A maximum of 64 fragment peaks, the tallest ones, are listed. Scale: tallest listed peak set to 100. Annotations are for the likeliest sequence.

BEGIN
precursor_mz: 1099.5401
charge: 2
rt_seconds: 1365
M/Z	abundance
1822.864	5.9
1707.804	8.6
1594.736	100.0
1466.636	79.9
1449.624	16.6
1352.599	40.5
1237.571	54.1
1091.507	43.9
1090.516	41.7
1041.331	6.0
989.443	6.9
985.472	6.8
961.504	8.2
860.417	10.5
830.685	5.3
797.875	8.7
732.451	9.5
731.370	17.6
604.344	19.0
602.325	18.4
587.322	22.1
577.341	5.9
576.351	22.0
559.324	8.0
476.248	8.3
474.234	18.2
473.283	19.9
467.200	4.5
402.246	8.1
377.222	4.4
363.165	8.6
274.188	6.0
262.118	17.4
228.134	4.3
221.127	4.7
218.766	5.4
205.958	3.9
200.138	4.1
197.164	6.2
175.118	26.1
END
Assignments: y1 (175.118) | y2 (274.188) | y3 (402.246) | y4 (473.283) | y5 (602.325) | y6 (731.370) | y7 (860.417) | y8 (989.443) | y9 (1090.516) | y10 (1237.571) | y11 (1352.599) | y12 (1466.636) | y13 (1594.736) | y13²⁺ (797.875) | y14 (1707.804) | b3 (377.222) | b5 (604.344) | b6 (732.451) | b8 (961.504) | y12-NH3 (1449.624) | b4-NH3 (474.234) | b5-NH3 (587.322) | a5 (576.351) | internal NI-CO (200.138) | internal NI (228.134) | internal FN (262.118) | internal TFN (363.165) | internal TFNI (476.248)
Best hit: KTFNIKNDFTEEEEAQVR, probability 99%
Mass error: +0.2 ppm | Precursor neutral mass: 2197.066 Da

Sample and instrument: The origin of the sample is Homo sapiens. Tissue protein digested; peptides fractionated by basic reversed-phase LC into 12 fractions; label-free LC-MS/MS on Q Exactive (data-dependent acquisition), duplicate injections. Experimental condition: material: lung tissue; clinical group: lung squamous cell carcinoma tumor; method: label-free LC-MS/MS, Q Exactive, basic reversed-phase fractionation; fraction: bRPLC fraction 06. The digest was prepared with trypsin. The method of fragmentation was HCD.